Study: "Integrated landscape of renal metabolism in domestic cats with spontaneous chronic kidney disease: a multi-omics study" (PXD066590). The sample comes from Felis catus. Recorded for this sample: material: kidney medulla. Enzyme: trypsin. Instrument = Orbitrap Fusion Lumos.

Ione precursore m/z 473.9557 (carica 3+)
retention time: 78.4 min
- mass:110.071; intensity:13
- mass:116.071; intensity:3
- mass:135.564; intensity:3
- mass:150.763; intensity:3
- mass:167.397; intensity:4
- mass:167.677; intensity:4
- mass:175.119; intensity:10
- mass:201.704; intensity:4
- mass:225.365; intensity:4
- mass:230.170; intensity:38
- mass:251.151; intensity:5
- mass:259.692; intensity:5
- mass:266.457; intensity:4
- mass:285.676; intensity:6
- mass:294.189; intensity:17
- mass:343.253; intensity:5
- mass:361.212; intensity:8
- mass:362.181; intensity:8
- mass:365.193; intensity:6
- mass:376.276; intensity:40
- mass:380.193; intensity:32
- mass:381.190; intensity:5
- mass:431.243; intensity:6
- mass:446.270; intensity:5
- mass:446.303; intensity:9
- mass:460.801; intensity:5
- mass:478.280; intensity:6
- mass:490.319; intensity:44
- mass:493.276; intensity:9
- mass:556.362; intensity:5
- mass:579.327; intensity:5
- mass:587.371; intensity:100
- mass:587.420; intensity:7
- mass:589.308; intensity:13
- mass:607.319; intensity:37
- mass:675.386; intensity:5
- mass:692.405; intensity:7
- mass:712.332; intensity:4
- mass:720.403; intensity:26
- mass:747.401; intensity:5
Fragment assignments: 376.276 = y1 | 490.319 = y2 | 587.371 = y3 | 294.189 = y3^2+ | 380.193 = b3 | 493.276 = b4 | 607.319 = b5 | 720.403 = b6 | 285.676 = y3-NH3^2+ | 362.181 = b3-H2O | 589.308 = b5-H2O | 579.327 = a5 | 692.405 = a6 | 251.151 = internal LH | 365.193 = internal HIN | 478.280 = internal LHIN | 110.071 = immonium H | 230.170 = intact tag
Peptide: ELHINLIPNK[+229.1629], 99%
Elemental formula: C62[13C]4H111N16[15N]O17 | Mass error: +0.3 ppm | Protein: Heat shock protein 90 alpha family class A member 1 (HSP90AA1, A0ABI7XXT9) | Taxon: Felis catus | Measured neutral mass: 1418.845 Da